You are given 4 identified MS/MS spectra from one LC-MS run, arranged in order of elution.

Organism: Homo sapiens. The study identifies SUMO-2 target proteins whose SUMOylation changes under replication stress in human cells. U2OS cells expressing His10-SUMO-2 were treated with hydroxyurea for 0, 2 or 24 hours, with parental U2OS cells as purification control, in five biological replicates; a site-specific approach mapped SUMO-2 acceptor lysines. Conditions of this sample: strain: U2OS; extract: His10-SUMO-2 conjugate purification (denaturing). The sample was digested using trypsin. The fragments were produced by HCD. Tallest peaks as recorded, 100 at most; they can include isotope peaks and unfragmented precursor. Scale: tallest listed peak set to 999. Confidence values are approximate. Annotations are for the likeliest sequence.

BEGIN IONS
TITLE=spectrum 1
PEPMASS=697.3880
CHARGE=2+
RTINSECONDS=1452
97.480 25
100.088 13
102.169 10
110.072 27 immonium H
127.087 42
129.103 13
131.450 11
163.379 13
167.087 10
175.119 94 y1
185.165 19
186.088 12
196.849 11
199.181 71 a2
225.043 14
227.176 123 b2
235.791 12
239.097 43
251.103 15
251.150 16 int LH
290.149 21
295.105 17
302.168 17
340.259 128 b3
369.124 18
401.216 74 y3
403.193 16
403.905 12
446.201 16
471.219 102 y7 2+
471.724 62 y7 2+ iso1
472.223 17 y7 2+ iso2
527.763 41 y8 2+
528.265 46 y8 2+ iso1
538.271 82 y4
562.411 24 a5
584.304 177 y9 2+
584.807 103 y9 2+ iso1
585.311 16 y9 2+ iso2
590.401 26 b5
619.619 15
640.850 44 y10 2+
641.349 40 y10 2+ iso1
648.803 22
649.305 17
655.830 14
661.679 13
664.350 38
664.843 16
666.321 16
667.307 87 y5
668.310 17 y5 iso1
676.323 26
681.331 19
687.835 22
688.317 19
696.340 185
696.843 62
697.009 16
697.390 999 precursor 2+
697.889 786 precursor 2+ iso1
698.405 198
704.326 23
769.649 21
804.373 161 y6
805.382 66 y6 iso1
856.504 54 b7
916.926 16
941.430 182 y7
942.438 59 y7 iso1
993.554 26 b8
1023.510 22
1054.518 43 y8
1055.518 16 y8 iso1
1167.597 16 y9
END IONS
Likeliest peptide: LILLHHEHPER (prob. 0.99)
Elemental formula: C63H100N20O16
Species: Homo sapiens
Neutral mass: 1392.761 Da

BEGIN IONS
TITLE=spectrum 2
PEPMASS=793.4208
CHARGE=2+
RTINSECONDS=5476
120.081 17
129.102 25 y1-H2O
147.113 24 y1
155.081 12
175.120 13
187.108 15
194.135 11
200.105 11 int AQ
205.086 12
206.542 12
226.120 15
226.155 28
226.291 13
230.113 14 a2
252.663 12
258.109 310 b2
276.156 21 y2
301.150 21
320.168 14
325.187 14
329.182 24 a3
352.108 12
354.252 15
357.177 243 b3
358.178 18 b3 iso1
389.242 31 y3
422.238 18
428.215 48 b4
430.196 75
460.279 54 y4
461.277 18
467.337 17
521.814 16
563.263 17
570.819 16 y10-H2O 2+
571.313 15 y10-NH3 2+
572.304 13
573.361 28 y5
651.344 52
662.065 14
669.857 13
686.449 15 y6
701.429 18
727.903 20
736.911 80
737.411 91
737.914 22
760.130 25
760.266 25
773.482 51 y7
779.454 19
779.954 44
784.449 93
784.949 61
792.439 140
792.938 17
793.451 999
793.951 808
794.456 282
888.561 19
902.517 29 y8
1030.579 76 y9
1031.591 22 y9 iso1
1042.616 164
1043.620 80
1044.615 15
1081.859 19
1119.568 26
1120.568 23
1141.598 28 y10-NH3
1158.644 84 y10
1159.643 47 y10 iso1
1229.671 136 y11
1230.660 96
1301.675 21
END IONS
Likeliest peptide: [+43.0058]-DVVAQQESILALEK (prob. 0.90)
Elemental formula: C68H116N18O25
Species: Homo sapiens
Neutral mass: 1584.827 Da

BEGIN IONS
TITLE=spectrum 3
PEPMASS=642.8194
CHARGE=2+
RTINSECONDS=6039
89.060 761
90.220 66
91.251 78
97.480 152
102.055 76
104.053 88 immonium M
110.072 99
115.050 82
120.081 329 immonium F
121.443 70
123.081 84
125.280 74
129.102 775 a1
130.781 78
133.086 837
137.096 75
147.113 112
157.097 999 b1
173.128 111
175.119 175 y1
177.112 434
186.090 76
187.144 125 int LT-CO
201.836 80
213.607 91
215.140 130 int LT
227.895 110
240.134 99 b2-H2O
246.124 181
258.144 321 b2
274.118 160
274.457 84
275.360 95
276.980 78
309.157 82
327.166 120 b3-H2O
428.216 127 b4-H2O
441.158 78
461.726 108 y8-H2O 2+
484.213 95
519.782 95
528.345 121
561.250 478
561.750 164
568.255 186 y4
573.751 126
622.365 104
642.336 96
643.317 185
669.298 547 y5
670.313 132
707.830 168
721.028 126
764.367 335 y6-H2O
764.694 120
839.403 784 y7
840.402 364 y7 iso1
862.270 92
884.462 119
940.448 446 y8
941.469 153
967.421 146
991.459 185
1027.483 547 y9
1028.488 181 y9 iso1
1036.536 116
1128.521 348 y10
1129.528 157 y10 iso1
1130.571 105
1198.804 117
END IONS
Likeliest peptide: [+43.0058]-LTSTGLTFMDR (prob. 0.99)
Elemental formula: C54H89N15O19S
Species: Homo sapiens
Neutral mass: 1283.624 Da

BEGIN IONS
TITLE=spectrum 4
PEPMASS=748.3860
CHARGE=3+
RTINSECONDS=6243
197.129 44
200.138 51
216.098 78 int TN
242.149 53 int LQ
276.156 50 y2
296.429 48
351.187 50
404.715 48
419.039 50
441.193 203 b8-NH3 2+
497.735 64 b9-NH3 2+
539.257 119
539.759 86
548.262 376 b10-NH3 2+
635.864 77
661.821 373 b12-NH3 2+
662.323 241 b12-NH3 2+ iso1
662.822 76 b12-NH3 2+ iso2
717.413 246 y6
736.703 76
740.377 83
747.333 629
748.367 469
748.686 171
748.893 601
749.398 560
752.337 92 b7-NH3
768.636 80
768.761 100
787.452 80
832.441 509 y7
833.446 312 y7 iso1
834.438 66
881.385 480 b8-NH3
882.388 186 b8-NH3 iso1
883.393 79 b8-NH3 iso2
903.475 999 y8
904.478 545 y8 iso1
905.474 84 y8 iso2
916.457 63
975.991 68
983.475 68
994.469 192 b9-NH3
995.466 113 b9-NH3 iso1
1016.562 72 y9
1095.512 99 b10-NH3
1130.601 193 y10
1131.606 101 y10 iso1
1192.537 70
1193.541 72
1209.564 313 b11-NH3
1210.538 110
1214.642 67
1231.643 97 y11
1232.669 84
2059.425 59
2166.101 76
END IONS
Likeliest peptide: C[+57.0215]PKPSAQEITNLADSLQLEK isolated at M+1 (prob. 0.90)
Elemental formula: C95H160N26O34S
Species: Homo sapiens
Neutral mass: 2242.136 Da (M+1 peak)